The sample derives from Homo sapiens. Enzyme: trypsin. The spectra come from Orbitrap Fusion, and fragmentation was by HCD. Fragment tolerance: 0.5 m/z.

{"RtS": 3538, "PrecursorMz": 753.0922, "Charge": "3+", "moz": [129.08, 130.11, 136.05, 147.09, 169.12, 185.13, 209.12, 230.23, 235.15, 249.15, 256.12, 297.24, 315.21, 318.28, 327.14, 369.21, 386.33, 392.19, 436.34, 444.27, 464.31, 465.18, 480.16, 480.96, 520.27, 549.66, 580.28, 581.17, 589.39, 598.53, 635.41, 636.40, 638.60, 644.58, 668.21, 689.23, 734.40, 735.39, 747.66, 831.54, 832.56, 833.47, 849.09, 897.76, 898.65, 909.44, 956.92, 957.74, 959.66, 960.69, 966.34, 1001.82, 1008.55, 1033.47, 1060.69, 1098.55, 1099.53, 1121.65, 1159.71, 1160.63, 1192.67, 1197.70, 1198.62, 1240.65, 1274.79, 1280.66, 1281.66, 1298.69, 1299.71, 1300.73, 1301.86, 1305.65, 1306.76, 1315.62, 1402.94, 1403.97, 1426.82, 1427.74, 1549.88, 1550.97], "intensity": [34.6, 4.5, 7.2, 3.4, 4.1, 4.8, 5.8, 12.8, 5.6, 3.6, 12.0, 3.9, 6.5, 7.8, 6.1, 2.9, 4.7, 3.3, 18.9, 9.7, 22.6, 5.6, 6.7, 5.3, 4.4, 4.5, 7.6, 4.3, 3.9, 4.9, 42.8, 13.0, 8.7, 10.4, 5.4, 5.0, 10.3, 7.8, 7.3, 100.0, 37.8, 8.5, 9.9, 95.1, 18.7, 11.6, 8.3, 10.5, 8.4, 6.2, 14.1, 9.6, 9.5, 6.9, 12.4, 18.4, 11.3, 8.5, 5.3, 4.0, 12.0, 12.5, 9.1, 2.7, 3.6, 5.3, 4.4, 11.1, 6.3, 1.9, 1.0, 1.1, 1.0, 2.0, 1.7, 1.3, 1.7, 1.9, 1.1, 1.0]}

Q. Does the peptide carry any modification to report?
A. None.

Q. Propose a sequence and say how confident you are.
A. AALAHPFFQDVTKPVPHLRL
Est. probability: 0.99

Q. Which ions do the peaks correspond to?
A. 129.08 b(3)²⁺ or y(3)-NH3³⁺; 256.12 b(3); 318.28 y(5)²⁺; 327.14 b(4); 436.34 a(5); 464.31 b(5); 465.18 b(5) isotope; 520.27 y(4)-H2O; 549.66 b(10)²⁺; 580.28 y(10)²⁺; 635.41 y(5); 636.40 y(5) isotope; 644.58 y(16)³⁺; 734.40 y(6); 831.54 y(7); 832.56 y(7) isotope; 849.09 y(14)²⁺; 897.76 y(15)²⁺; 959.66 y(8); 960.69 y(8) isotope; 966.34 y(16)²⁺; 1001.82 y(17)²⁺; 1060.69 y(9); 1098.55 b(10); 1099.53 b(10) isotope; 1159.71 y(10); 1160.63 y(10) isotope; 1197.70 b(11); 1198.62 b(11) isotope; 1274.79 y(11); 1280.66 b(12)-H2O; 1298.69 b(12); 1299.71 b(12) isotope; 1402.94 y(12); 1403.97 y(12) isotope; 1426.82 b(13); 1549.88 y(13); 1550.97 y(13) isotope

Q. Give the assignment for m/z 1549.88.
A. m/z 1549.88, ion y(13), the last 13 residues (FQDVTKPVPHLRL), charge 1+.

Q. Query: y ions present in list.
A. y5, y6, y7, y8, y9, y10, y11, y12, y13, y14, y15, y16 and y17.